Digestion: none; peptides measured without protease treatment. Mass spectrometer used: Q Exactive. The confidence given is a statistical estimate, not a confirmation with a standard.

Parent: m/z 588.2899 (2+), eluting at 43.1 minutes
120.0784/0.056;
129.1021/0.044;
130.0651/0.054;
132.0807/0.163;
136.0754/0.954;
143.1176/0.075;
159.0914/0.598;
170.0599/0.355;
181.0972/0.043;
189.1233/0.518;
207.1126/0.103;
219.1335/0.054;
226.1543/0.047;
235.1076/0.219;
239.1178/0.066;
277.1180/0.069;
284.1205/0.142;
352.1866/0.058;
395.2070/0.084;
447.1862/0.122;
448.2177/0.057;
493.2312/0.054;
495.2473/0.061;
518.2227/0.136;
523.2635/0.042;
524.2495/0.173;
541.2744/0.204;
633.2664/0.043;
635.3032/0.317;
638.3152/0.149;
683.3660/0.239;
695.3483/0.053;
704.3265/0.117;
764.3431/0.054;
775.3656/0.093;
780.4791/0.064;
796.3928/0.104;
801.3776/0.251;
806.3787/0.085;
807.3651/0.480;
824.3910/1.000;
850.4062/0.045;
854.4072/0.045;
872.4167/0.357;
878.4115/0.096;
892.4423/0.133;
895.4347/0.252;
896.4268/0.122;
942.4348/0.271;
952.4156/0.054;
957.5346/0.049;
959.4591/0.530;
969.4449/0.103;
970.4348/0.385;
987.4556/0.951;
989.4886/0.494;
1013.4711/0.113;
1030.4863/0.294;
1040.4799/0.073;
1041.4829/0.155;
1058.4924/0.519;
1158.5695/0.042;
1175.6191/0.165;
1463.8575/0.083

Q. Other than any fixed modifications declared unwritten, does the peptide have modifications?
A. Modifications to report: none.

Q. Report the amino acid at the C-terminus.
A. V, valine.

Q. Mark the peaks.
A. 189.1233 -> y2, 352.1866 -> y3, 635.3032 -> y6, 764.3431 -> y7, 892.4423 -> y8, 989.4886 -> y9, 495.2473 -> y9++, 541.2744 -> b4, 695.3483 -> b6, 824.3910 -> b7, 987.4556 -> b8, 1058.4924 -> b9, 395.2070 -> b3-NH3, 523.2635 -> b4-H2O, 524.2495 -> b4-NH3, 806.3787 -> b7-H2O, 807.3651 -> b7-NH3, 969.4449 -> b8-H2O, 970.4348 -> b8-NH3, 1040.4799 -> b9-H2O, 796.3928 -> a7, 959.4591 -> a8, 207.1126 -> int YA-CO, 226.1543 -> int PK, 235.1076 -> int YA, 447.1862 -> int PGEY, 518.2227 -> int PGEYA, 638.3152 -> int PKEPGE, 136.0754 -> imm Y, 159.0914 -> imm W

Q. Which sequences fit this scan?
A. WPKEPGEYAV
Probability correct: 99%

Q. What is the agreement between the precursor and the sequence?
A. Expected m/z 588.2902; deviation -0.5 ppm.

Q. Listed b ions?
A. b4, b6, b7, b8 and b9.